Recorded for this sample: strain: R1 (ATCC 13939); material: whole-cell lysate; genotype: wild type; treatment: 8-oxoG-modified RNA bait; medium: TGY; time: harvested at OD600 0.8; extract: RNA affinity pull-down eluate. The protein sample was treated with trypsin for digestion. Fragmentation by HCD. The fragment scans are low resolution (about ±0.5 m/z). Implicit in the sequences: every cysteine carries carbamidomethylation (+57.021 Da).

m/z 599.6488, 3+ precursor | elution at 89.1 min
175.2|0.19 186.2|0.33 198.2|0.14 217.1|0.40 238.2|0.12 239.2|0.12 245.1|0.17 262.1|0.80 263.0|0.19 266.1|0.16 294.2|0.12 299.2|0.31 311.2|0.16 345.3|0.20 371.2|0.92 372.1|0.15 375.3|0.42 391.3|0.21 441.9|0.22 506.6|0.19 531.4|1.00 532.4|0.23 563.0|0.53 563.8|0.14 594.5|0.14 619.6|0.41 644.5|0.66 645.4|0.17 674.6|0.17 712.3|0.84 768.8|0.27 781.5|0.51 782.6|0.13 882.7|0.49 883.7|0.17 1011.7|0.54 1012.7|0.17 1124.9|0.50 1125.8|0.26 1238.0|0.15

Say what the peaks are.
175.2 y1; 345.3 y3; 531.4 y5; 266.1 y5(2+); 644.5 y6; 781.5 y7; 391.3 y7(2+); 882.7 y8; 441.9 y8(2+); 1011.7 y9; 506.6 y9(2+); 1124.9 y10; 563.0 y10(2+); 619.6 y11(2+); 712.3 y13(2+); 768.8 y14(2+); 262.1 b2; 375.3 b3; 674.6 y12-H2O(2+); 245.1 b2-NH3; 782.6 y7 M+1; 883.7 y8 M+1; 1012.7 y9 M+1; 1125.8 y10 M+1

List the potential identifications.
M[Oxidation]NLGQILETHLGEVAR
Confidence: near certain